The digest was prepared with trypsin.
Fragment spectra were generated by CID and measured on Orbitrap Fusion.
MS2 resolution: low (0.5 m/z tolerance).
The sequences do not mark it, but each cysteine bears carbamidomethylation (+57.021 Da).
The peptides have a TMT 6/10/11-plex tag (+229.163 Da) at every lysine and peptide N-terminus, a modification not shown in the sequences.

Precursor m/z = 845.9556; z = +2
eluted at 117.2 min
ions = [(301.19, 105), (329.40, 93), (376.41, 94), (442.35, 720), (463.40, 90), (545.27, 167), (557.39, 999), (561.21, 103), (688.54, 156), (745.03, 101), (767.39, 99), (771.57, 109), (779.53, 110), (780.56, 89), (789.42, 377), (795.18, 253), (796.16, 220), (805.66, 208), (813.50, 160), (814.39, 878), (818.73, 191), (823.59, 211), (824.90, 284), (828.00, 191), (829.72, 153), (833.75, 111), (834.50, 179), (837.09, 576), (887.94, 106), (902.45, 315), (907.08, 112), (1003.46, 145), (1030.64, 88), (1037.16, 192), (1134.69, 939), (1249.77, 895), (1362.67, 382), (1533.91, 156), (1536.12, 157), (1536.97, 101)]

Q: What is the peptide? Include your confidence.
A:
1. VLDMTPYAEPGLR (99%)

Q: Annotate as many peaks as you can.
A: {"b3": 557.39, "y10": 1134.69, "y11 or b9": 1249.77, "y4 or b2": 442.35, "p-H2O++": 837.09, "y12": 1362.67, "b5": 789.42, "y8": 902.45, "y7": 805.66, "b4": 688.54, "y9": 1003.46, "b5-H2O": 771.57, "a1": 301.19, "b1": 329.40}

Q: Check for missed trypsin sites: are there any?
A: Zero.

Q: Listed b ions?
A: b1, b3, b4 and b5.